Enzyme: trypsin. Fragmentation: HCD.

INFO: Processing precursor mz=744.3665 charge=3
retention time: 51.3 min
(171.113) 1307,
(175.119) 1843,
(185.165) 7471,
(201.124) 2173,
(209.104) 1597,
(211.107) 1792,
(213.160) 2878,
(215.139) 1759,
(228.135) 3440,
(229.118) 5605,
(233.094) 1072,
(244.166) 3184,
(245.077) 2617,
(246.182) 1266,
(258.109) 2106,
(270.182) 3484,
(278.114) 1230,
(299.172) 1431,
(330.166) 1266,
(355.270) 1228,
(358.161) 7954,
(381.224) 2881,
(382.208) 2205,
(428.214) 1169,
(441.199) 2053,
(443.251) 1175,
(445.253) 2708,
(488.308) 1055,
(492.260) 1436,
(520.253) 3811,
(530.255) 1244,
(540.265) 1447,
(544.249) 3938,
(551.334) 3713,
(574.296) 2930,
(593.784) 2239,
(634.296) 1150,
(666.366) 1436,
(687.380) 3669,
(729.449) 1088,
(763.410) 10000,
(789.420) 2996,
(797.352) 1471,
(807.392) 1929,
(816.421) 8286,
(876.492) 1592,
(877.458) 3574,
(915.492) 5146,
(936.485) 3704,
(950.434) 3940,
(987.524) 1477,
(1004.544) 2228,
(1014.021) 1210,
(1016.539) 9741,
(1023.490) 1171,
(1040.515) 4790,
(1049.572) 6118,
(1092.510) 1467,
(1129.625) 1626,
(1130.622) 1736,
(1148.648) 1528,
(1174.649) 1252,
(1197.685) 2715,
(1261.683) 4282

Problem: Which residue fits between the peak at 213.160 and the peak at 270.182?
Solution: Gap of 57.022 observed, consistent with residue mass 57.021 for glycine (G).

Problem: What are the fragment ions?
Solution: 244.166 [y2] | 381.224 [y3] | 551.334 [y5] | 666.366 [y6] | 763.410 [y7] | 382.208 [y7++] | 877.458 [y8] | 1040.515 [y9] | 213.160 [b2] | 270.182 [b3] | 1092.510 [b10] | 1023.490 [y9-NH3] | 185.165 [a2] | 299.172 [internal-GIQ] | 428.214 [internal-GIQE] | 520.253 [internal-PDGIH]

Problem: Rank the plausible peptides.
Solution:
1. VIGIQEYDCAVYNPDGIHPK	0.99

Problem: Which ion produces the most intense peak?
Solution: The ion y7 accounts for m/z 763.410: the last 7 residues (PDGIHPK), charge 1+.

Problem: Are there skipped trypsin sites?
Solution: None present.